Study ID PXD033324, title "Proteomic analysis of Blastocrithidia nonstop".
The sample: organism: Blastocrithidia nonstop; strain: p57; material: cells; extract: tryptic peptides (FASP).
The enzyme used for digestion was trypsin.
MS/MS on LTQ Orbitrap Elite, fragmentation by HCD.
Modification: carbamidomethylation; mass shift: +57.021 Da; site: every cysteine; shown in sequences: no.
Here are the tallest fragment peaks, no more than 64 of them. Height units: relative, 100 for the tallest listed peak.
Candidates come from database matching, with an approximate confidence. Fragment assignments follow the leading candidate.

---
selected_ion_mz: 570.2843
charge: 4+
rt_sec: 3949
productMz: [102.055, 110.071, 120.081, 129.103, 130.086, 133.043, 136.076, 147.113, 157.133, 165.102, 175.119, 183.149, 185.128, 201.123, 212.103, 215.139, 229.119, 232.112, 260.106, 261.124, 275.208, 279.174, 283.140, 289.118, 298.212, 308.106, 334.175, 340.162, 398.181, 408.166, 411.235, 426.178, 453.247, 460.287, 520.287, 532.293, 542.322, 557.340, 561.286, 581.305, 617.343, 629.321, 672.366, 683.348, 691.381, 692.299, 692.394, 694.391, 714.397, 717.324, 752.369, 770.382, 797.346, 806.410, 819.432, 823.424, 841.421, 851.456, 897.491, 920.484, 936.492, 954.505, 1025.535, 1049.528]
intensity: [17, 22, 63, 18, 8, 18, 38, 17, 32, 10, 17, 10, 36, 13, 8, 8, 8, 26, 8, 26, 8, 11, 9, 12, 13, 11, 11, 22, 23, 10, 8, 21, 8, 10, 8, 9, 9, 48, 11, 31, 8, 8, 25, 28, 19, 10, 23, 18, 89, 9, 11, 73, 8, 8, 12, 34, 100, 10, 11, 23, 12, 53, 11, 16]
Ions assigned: 120.081 (imm. F), 557.340 (y5), 823.424 (b7), 581.305 (b5), 672.366 (y6), 920.484 (y8), 340.162 (b3), 110.071 (imm. H), 133.043 (imm. C(cam)), 694.391 (b6), 129.103 (y1-H2O), 102.055 (imm. E), 147.113 (y1), 1049.528 (y9), 819.432 (y7), 279.174 (y5²⁺), 460.287 (y4), 283.140 (internal PNA), 130.086 (y1-NH3), 453.247 (b4), 275.208 (y2), 411.235 (internal PNAK), 806.410 (b7-NH3)
Proposed peptide: TTHIQLEFCVETFDPNAKK
Conf.: high, 99%
Molecular formula: C101H156N26O32S
Bond coverage: 13 of 18
Order not shown by the fragments: T1-H3, F8-V10, N16-A17